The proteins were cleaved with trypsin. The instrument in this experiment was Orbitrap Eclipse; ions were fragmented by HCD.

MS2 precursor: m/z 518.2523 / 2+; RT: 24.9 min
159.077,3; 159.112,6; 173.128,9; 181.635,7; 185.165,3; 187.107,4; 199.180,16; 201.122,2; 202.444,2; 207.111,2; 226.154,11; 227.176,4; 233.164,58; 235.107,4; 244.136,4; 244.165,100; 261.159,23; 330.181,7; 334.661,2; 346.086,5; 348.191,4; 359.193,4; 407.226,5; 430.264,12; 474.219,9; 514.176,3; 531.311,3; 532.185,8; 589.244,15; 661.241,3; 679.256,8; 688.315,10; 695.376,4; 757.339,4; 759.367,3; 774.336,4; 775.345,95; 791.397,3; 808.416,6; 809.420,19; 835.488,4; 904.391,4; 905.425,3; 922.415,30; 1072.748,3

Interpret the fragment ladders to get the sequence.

Since the precursor at m/z 518.2523 has charge 2+, its neutral mass is 1034.490 Da.

y series read C-terminus first; origin at water plus a proton (19.018):
y2 244.165: +225.147 = possibly K + P (order not shown)
y3 359.193: +115.028 = D
y4 474.219: +115.026 = D
y5 589.244: +115.025 = D
y6 688.315: +99.071 = V
y7 775.345: +87.030 = S
y8 922.415: +147.070 = F
Intact peptide (MH+) less the final y ion: 113.08 = L/I

b series (read from the N-terminus; start 1.007, a proton):
b2 261.159: +260.152 = possibly F + L/I (order not shown)
b3 348.191: +87.032 = S

So far the sequence reads LFSVDDD[gap 225.147], with masses in place of the unread parts. L stands for leucine or isoleucine, which have the same mass.

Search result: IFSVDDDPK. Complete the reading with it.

225.147 Da is PK, whose residues add up to 225.148.
Total: 1034.492 Da calculated, 1034.490 Da from the precursor.

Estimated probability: 0.99
Identified fragments: 159.112 -> internal SV-CO, 187.107 -> internal SV, 207.111 -> internal FS-CO, 226.154 -> y2-H2O, 233.164 -> a2, 235.107 -> internal FS, 244.165 -> y2, 261.159 -> b2, 330.181 -> b3-H2O, 346.086 -> internal DDD, 348.191 -> b3, 359.193 -> y3, 474.219 -> y4, 589.244 -> y5, 688.315 -> y6, 757.339 -> y7-H2O, 775.345 -> y7, 922.415 -> y8